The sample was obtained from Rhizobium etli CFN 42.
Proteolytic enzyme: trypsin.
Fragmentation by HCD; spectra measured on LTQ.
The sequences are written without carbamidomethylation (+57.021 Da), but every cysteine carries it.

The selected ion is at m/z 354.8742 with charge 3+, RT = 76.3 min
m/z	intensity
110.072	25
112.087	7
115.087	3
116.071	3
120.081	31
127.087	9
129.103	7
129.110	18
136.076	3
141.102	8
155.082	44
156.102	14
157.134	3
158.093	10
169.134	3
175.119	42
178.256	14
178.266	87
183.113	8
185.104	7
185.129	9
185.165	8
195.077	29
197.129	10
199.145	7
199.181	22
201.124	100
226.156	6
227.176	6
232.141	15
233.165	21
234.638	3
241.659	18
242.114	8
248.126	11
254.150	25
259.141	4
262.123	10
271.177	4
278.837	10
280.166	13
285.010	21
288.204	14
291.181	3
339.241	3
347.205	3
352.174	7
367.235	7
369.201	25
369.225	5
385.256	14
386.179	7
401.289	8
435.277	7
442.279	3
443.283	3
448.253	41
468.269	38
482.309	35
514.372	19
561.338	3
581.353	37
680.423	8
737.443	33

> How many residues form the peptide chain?
Its length is 10 residues.

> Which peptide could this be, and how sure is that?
{"DIPGVIVHGR": "firm"}

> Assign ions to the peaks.
110.072 is imm. H | 112.087 is imm. R-NH3 | 158.093 is y1-NH3 | 175.119 is y1 | 185.104 is y3(2+) | 201.124 is a2 | 232.141 is y2 | 234.638 is y4(2+) | 254.150 is internal PGV | 278.837 is y8(3+) | 291.181 is y5(2+) | 352.174 is y3-NH3 | 367.235 is internal IPGV | 369.201 is y3 | 369.225 is y7(2+) | 468.269 is y4 | 581.353 is y5 | 680.423 is y6 | 737.443 is y7